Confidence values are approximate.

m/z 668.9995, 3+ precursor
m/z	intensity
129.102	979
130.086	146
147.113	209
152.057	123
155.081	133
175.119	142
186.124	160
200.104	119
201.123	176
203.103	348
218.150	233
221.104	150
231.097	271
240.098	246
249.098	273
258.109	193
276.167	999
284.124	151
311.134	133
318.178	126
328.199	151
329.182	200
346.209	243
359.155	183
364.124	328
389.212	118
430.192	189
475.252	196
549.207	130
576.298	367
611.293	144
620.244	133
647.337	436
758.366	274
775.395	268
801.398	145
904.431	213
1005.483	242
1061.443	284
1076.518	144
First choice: KGEGKATEQATEQATEQAK (confidence 99%)
Modified residues: none
Molecular formula: C81H137N25O34
Mass error: +0.3 ppm
Backbone bonds with an ion: 12 of 18
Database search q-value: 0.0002
Protein: Glutathione peroxidase (ALT_1573, A0AAN5YS62)
Residues whose order the peaks leave open: K1-G2, E3-E8
Marked peaks: 129.102 y1-H2O, 130.086 y1-NH3, 147.113 y1, 186.124 b2, 201.123 y2-NH3, 218.150 y2, 328.199 y3-H2O, 329.182 y3-NH3, 346.209 y3, 359.155 int. TEQ, 430.192 int. ATEQ, 475.252 y4, 576.298 y5, 647.337 y6, 758.366 y7-NH3, 775.395 y7, 801.398 b8, 904.431 y8, 1005.483 y9, 1076.518 y10

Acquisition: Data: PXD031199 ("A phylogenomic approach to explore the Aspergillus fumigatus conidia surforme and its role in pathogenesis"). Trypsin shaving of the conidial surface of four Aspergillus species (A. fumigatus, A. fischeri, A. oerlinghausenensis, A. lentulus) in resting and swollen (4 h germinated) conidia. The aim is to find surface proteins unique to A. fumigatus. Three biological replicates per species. Experimental condition: material: conidial surface peptides (trypsin shaving); medium: potato dextrose agar. Digestion protease: trypsin. The instrument was Q Exactive HF.